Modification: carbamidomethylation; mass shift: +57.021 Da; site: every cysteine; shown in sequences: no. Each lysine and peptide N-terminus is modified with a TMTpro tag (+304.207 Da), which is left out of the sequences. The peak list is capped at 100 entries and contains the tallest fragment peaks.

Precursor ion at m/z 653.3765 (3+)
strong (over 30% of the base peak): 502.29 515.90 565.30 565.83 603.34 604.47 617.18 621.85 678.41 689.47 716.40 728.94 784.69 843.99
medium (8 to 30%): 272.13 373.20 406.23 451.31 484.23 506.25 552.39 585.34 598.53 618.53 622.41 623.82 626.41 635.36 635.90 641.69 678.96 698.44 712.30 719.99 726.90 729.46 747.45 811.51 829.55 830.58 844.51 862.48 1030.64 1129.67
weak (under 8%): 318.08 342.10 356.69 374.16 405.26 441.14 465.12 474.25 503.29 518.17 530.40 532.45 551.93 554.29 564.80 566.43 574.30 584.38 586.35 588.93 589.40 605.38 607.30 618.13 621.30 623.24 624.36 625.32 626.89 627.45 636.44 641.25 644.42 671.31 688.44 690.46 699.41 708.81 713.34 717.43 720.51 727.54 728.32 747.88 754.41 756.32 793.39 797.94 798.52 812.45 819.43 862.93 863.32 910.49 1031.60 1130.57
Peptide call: VTLAPDEVIITETPR
Match probability: 0.99
Modified residues: only the fixed ones
Formula: C81[13C]7H149N19[15N]2O28
Calculated mass: 1957.1056 Da
Cleavages seen: 11 of 14
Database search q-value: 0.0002
Protein: Isoleucine--tRNA ligase (ileS, A0A291Q6K4)
Position in protein: 920-934
Order not shown by the fragments: V1-T2, P5-D6, P14-R15
Peak assignments:
- y_2+, 272.13
- y_3+, 373.20
- y_3+ iso1, 374.16
- y_7-H2O++, 406.23
- b_6++, 451.31
- y_4-H2O+, 484.23
- y_4+, 502.29
- y_4+ iso1, 503.29
- b_7++, 515.90
- b_8++, 565.30
- y_5-H2O+, 585.34
- y_5+, 603.34
- b_3+, 618.53
- b_9++, 621.85
- y_11-H2O++, 626.41
- y_11++, 635.36
- b_10++, 678.41
- b_4+, 689.47
- b_4+ iso1, 690.46
- y_6-H2O+, 698.44
- y_6+, 716.40
- y_6+ iso1, 717.43
- b_11-H2O++, 719.99
- y_13++, 727.54
- b_11++, 728.94
- b_12-H2O++, 784.69
- y_7-H2O+, 811.51
- y_7+, 829.55
- y_7+ iso1, 830.58
- b_13++, 843.99
- b_7+, 1030.64
- b_7+ iso1, 1031.60
- b_8+, 1129.67
- b_8+ iso1, 1130.57

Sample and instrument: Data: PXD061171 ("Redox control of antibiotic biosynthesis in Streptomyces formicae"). Species sampled: Streptomyces formicae. Conditions of this sample: material: whole-cell biomass; medium: SFM agar; time: 5 days growth. The enzyme used for digestion was trypsin. These are CID spectra acquired on Orbitrap Eclipse. Fragment tolerance: 0.5 m/z.